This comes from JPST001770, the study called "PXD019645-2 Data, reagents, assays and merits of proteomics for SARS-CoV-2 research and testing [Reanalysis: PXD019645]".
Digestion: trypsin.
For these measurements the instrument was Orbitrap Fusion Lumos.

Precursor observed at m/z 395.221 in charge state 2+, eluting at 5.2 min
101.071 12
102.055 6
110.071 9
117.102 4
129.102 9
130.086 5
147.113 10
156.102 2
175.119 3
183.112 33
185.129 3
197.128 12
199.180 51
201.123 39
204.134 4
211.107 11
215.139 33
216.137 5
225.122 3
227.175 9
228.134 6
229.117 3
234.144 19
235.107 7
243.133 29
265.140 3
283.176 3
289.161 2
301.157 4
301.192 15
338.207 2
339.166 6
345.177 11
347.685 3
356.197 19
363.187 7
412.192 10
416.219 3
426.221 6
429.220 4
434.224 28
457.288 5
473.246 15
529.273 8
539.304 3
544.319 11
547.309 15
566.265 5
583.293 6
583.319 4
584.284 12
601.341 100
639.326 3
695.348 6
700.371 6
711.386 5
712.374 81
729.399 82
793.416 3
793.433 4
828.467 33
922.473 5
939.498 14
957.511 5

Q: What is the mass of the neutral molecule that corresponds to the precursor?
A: 788.427 Da, where the mass equals 2 times (m/z − 1.00728).

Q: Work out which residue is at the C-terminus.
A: Lysine, written K.

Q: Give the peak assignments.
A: y1 (147.113), y2 (234.144), y3 (363.187), y4 (434.224), y5 (547.309), b2 (243.133), y1-H2O (129.102), y1-NH3 (130.086), y2-H2O (216.137), y3-H2O (345.177), b2-H2O (225.122), b3-H2O (338.207), a1 (102.055), a2 (215.139)

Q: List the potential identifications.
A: {"ELIAESK": 0.99}

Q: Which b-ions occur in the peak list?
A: b2.

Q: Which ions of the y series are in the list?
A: y1, y2, y3, y4 and y5.